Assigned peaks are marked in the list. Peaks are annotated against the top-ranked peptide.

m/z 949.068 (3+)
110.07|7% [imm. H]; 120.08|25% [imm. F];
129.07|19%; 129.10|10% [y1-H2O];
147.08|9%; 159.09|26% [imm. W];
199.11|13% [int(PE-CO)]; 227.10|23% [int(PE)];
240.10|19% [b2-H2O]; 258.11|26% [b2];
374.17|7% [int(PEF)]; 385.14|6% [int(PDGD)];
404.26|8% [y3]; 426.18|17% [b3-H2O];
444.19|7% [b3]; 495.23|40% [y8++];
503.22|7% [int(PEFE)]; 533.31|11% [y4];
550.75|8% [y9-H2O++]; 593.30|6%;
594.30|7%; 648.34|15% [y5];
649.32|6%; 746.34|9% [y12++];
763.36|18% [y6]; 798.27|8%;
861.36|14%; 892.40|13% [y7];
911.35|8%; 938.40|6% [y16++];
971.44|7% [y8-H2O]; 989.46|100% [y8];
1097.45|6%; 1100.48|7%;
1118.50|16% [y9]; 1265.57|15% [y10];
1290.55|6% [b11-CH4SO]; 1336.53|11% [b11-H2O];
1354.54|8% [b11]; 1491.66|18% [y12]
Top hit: EQWLEM(+15.99)HPDGDPEFEPEDDETRK
How sure: 0.99
Other candidates: none
Modifications: oxidation on M6
Molecular formula: C121H173N31O47S
Monoisotopic mass: 2844.1821 Da
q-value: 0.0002
Measured neutral mass: 2844.182 Da
Order not fixed by the main ion series: E1-Q2, L4-H7, P8-D11, P12-E13, T21-K23

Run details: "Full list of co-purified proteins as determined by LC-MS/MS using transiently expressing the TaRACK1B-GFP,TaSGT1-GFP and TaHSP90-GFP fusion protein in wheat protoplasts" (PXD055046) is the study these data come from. The sample analysed here came from Triticum aestivum. Sample details: material: protoplasts; genotype: transient expression of TaSGT1-GFP; treatment: bait TaSGT1-GFP; time: 16 h after transfection; extract: immunoprecipitation eluate. Digested with trypsin. The experiment used HCD for fragmentation.